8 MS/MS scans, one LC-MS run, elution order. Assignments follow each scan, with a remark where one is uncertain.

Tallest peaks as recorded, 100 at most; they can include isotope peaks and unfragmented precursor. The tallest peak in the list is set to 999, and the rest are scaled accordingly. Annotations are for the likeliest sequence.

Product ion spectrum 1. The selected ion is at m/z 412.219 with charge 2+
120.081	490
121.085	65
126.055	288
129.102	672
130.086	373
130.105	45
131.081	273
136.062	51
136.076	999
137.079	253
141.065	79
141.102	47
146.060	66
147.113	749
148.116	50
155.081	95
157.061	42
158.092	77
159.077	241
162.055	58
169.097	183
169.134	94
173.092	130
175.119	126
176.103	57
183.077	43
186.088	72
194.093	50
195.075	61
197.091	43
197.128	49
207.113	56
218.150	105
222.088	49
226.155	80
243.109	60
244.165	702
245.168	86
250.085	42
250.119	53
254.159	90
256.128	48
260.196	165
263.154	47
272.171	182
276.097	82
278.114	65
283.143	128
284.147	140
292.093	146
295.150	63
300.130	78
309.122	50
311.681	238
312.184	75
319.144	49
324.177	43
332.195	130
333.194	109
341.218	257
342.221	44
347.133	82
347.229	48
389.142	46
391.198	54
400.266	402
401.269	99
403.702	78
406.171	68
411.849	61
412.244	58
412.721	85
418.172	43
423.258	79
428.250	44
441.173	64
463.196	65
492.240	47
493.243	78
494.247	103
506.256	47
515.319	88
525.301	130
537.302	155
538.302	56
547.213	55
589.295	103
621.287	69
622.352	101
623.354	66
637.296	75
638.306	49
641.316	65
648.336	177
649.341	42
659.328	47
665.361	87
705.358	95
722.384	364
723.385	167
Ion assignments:
ion	m/z
y_1 +K	147.113
y_2 +L	260.196
y_3 +Y	423.258
y_4 +N	537.302
y_5 +Q	665.361
y_6 +G	722.384
b_2 +TG	159.077
y_1-H2O	129.102
y_1-NH3	130.086
y_5-NH3	648.336
y_6-NH3	705.358
b_2-H2O	141.065
b_5-NH3	547.213
a_2	131.081
precursor-NH3++	403.702
GQN internal	300.130
NYL internal	391.198
QNY internal	406.171
GQNY internal	463.196
immonium Y	136.076
y_1-H2O isotope	130.105
immonium Y isotope	137.079
y_1 isotope	148.116
y_4 isotope	538.302
y_5-NH3 isotope	649.341
y_6 isotope	723.385
Likeliest peptide: TGQNYLK - very likely
Molecular formula: C36H58N10O12

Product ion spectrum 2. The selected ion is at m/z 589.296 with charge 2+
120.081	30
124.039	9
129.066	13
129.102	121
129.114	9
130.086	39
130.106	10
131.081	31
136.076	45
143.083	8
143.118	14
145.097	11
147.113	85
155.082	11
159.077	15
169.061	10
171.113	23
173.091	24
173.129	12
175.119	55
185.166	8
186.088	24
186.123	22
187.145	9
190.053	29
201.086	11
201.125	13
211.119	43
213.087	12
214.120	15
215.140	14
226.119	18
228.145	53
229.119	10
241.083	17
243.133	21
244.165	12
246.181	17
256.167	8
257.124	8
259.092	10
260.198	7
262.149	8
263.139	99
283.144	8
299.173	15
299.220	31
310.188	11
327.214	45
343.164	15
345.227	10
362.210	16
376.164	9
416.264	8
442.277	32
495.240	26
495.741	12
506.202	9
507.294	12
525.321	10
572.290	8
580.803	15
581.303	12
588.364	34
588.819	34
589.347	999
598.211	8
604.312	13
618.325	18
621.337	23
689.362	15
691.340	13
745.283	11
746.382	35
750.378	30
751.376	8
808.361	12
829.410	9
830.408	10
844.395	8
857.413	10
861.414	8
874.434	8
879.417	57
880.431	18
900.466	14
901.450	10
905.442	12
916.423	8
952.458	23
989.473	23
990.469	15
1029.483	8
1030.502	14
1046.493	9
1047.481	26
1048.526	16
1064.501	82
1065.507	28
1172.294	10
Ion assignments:
ion	m/z
y_1 +K	147.113
y_2 +V	246.181
y_4 +NF	507.294
y_5 +N	621.337
y_6 +E	750.378
y_7 +E	879.417
y_9 +GQ	1064.501
b_2 +IG	171.113
b_3 +Q	299.173
y_1-H2O	129.102
y_1-NH3	130.086
y_5-NH3	604.312
y_7-H2O	861.414
y_8-H2O	989.473
y_8-H2O++	495.240
y_9-H2O	1046.493
y_9-NH3	1047.481
a_2	143.118
NNF internal	376.164
immonium F	120.081
y_1-H2O isotope	130.106
y_8-H2O++ isotope	495.741
y_6 isotope	751.376
y_8-H2O isotope	990.469
y_9 isotope	1065.507
Likeliest peptide: IGQEENNFVK - near certain
Molecular formula: C51H80N14O18

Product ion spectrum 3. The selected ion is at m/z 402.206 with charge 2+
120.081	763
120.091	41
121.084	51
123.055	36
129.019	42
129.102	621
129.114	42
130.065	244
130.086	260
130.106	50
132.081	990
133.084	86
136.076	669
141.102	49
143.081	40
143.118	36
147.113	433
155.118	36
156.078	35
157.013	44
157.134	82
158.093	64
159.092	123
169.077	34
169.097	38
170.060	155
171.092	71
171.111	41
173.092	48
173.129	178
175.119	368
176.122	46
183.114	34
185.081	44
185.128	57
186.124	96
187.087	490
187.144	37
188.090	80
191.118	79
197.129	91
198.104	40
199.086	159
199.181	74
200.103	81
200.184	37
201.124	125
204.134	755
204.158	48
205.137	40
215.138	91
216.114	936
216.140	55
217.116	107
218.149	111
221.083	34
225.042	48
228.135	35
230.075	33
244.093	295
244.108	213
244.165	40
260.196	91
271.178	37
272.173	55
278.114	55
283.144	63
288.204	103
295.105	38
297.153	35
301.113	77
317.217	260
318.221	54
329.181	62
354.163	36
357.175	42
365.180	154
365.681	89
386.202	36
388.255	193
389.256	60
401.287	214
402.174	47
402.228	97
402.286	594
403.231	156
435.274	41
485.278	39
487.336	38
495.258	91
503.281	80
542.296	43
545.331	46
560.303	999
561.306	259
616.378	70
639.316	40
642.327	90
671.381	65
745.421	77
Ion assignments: no ion series assigned
Likeliest peptide: unidentified

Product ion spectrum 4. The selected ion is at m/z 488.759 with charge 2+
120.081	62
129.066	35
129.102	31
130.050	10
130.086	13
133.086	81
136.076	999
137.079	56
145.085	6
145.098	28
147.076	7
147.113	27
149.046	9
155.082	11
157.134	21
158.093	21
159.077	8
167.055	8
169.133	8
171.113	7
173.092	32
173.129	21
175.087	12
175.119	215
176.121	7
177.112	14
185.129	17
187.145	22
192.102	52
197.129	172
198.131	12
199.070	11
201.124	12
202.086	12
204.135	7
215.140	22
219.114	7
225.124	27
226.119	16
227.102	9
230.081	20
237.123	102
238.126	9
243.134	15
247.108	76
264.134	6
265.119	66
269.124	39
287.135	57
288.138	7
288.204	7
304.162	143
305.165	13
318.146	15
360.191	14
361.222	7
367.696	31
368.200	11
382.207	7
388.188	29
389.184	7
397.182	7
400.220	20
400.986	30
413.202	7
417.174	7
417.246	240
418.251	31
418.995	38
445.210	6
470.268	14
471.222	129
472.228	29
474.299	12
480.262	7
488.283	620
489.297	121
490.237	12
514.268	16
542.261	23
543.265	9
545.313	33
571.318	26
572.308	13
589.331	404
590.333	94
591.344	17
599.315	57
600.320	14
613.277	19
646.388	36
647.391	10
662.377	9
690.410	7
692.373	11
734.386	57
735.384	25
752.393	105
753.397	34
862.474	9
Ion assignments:
ion	m/z
y_1 +R	175.119
y_2 +E	304.162
y_3 +I	417.246
y_5 +TA	589.331
y_6 +Y	752.393
b_2 +(-17.03)-QI	225.124
b_3 +Y	388.188
y_1-NH3	158.093
y_2-NH3	287.135
y_3-NH3	400.220
y_4-H2O	470.268
y_5-H2O	571.318
y_5-NH3	572.308
y_6-H2O	734.386
y_6-H2O++	367.696
b_4-H2O	471.222
b_5-H2O	542.261
a_2	197.129
a_3	360.191
TA-CO internal	145.098
TA-H2O internal	155.082
AI-CO internal	157.134
TA internal	173.092
AI internal	185.129
IE-CO internal	215.140
YT-CO internal	237.123
IE internal	243.134
YT-H2O internal	247.108
YT internal	265.119
immonium Y	136.076
immonium Y isotope	137.079
y_1 isotope	176.121
a_2 isotope	198.131
YT-CO internal isotope	238.126
y_2-NH3 isotope	288.138
y_2 isotope	305.165
y_6-H2O++ isotope	368.200
y_3 isotope	418.251
b_4-H2O isotope	472.228
b_5-H2O isotope	543.265
y_5 isotope	590.333
y_6-H2O isotope	735.384
y_6 isotope	753.397
Likeliest peptide: (-17.03)-QIYTAIER - likely

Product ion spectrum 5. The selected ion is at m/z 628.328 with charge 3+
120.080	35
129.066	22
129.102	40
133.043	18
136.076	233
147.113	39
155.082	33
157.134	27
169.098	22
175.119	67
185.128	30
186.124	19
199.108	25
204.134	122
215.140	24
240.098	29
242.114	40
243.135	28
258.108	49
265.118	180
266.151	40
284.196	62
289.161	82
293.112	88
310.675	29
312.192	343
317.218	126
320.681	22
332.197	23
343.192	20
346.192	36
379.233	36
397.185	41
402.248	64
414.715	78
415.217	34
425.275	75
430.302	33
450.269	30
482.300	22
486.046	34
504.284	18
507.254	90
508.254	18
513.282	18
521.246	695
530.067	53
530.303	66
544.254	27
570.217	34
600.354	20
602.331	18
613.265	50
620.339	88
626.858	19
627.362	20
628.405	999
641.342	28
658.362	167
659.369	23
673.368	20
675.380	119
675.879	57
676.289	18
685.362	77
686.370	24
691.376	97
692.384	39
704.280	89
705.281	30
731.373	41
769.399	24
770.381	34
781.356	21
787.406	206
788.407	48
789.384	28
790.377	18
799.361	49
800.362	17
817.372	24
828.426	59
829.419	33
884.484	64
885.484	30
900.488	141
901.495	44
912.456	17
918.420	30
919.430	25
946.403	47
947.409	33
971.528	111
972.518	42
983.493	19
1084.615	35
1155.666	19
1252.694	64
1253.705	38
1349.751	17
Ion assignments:
ion	m/z
y_1 +R	175.119
y_2 +N	289.161
y_3 +I	402.248
y_4 +Q	530.303
y_5 +Q	658.362
y_6 +E	787.406
y_7 +L	900.488
y_8 +A	971.528
y_9 +L	1084.615
y_11 +PA	1252.694
y_12 +P	1349.751
y_12++	675.380
b_2 +YE	293.112
b_8	799.361
b_9 +L	912.456
b_10 +A	983.493
y_4-NH3	513.282
y_5-NH3	641.342
y_6-H2O	769.399
y_6-NH3	770.381
b_6-H2O	613.265
b_8-H2O	781.356
a_2	265.118
PGS internal	242.114
PPA internal	266.151
PPAL internal	379.233
PPALA internal	450.269
PGSPPA internal	507.254
immonium Y	136.076
PGSPPA internal isotope	508.254
y_5 isotope	659.369
y_12++ isotope	675.879
y_6 isotope	788.407
b_8 isotope	800.362
y_7 isotope	901.495
y_11 isotope	1253.705
Likeliest peptide: YEPGSPPALALEQQINR - near certain
Molecular formula: C83H131N23O27

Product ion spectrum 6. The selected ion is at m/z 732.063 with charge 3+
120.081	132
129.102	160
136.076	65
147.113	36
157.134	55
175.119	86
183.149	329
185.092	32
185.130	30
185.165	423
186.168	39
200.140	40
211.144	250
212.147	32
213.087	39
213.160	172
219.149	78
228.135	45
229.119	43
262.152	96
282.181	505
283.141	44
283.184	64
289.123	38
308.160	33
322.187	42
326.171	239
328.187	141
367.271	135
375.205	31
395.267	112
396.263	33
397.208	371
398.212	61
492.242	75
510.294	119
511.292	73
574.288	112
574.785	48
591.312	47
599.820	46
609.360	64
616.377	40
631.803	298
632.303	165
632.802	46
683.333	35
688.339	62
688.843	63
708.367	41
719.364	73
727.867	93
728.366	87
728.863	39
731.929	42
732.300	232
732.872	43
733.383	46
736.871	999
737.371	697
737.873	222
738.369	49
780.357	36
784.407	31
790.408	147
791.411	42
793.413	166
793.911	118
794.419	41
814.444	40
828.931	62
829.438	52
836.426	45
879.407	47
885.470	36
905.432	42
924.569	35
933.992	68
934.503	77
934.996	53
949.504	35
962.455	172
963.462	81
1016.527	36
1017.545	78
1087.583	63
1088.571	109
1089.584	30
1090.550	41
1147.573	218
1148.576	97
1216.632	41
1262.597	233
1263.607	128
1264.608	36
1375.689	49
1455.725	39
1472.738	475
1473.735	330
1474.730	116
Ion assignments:
ion	m/z
y_1 +R	175.119
y_2 +S	262.152
y_4 +TE	492.242
y_5 +V	591.312
y_6 +Q	719.364
y_7 +A	790.408
y_8 +D	905.432
y_9 +G	962.455
y_10 +K	1090.550
y_11 +G	1147.573
y_11++	574.288
y_12 +D	1262.597
y_12++	631.803
y_13 +I	1375.689
y_13++	688.339
y_14 +P	1472.738
y_14++	736.871
y_15++ +I	793.413
y_16++ +A	828.931
y_17++ +L	885.470
y_18++ +P	933.992
b_2 +VL	213.160
b_3 +D	328.187
b_6 +PLA	609.360
y_14-NH3	1455.725
y_14-H2O++	727.867
y_15-H2O++	784.407
a_2	185.165
LA-CO internal	157.134
PL-CO internal	183.149
DP-CO internal	185.092
LA internal	185.130
QV-CO internal	200.140
PL internal	211.144
DP internal	213.087
QV internal	228.135
LD internal	229.119
PLA internal	282.181
LDP internal	326.171
PLAI internal	395.267
DPLA internal	397.208
a_2 isotope	186.168
PL internal isotope	212.147
PLA internal isotope	283.184
DPLA internal isotope	398.212
y_11++ isotope	574.785
y_12++ isotope	632.303
y_12++ 2nd isotope	632.802
y_13++ isotope	688.843
y_14-H2O++ isotope	728.366
y_14-H2O++ 2nd isotope	728.863
y_14++ isotope	737.371
y_14++ 2nd isotope	737.873
y_14++ 3rd isotope	738.369
y_7 isotope	791.411
y_15++ isotope	793.911
y_15++ 2nd isotope	794.419
y_16++ isotope	829.438
y_9 isotope	963.462
y_11 isotope	1148.576
y_12 isotope	1263.607
y_12 2nd isotope	1264.608
y_14 isotope	1473.735
y_14 2nd isotope	1474.730
Likeliest peptide: VLDPLAIPIDGKGDAQVTESR - near certain
Molecular formula: C95H160N26O33

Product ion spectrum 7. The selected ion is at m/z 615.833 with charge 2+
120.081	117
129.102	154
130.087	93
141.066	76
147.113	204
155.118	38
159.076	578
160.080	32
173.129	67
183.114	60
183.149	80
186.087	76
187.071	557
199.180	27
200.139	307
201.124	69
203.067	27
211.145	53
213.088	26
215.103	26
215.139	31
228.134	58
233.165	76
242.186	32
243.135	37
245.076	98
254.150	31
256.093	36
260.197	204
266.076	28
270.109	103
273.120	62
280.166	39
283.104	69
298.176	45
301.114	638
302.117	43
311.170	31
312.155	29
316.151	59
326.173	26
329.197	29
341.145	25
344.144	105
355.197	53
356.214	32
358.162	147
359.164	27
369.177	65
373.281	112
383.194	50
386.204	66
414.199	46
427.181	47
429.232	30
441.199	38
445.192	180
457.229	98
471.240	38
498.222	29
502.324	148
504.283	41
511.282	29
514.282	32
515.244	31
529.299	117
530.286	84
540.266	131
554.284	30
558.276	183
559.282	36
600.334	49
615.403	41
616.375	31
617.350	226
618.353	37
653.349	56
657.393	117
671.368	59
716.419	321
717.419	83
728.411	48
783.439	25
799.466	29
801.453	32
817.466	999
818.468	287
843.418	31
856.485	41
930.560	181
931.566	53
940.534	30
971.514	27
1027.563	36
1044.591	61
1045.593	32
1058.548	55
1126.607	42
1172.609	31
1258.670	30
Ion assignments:
ion	m/z
y_1 +K	147.113
y_2 +I	260.197
y_3 +L	373.281
y_4 +E	502.324
y_6 +VD	716.419
y_7 +T	817.466
y_9 +NI	1044.591
b_2 +DA	187.071
b_3 +N	301.114
b_4 +I	414.199
b_5 +T	515.244
y_1-H2O	129.102
y_1-NH3	130.087
y_2-H2O	242.186
y_9-NH3	1027.563
y_9-NH3++	514.282
b_3-H2O	283.104
b_5-NH3	498.222
a_2	159.076
a_3	273.120
a_4	386.204
TV-CO internal	173.129
TV-H2O internal	183.114
AN internal	186.087
NI-CO internal	200.139
TV internal	201.124
VD internal	215.103
IT internal	215.139
NI internal	228.134
EL internal	243.135
DE internal	245.076
TVD internal	316.151
VDE internal	344.144
DEL internal	358.162
ITVD internal	429.232
TVDE internal	445.192
VDEL internal	457.229
a_2 isotope	160.080
b_3 isotope	302.117
DEL internal isotope	359.164
y_6 isotope	717.419
y_7 isotope	818.468
y_9 isotope	1045.593
Likeliest peptide: DANITVDELIK - near certain
Molecular formula: C53H91N13O20

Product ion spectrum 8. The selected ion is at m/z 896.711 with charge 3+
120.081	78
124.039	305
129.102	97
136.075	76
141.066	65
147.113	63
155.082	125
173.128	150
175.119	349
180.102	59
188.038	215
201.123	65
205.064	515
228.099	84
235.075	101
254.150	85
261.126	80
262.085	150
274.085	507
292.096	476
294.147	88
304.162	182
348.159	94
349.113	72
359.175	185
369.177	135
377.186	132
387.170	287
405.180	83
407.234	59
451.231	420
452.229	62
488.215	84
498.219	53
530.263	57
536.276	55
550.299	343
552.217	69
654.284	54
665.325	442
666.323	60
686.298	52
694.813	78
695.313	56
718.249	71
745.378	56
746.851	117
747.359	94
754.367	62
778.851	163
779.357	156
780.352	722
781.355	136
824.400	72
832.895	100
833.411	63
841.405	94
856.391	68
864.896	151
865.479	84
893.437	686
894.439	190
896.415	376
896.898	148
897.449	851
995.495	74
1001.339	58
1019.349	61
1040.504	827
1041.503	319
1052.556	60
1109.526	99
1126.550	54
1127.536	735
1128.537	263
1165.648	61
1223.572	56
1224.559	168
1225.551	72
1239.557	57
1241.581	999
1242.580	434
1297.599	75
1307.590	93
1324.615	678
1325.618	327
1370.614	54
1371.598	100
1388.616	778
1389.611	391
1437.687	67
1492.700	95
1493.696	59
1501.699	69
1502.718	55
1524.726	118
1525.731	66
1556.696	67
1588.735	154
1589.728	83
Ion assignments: no ion series assigned
Likeliest peptide: unknown

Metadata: The study surveys histone post-translational modifications across brown algae and an outgroup to trace chromatin evolution. Histones from fertile gametophytes of several species were profiled by mass spectrometry to identify modifications, alongside ChIP-seq and RNA-seq. Nuclei isolation and acid extraction of histones, TCA precipitation, short run on 14% SDS-PAGE, in-gel trypsin digestion; nanoLC-MS/MS on C18 with Orbitrap Astral (DDA, HCD) or Orbitrap Exploris 480. The sample: organism: Undaria pinnatifida; medium: Provasoli enriched seawater; extract: acid-extracted histones, in-gel trypsin digest; method: Orbitrap Astral, data-dependent acquisition. Protein digestion was performed with trypsin. The experiment used HCD for fragmentation.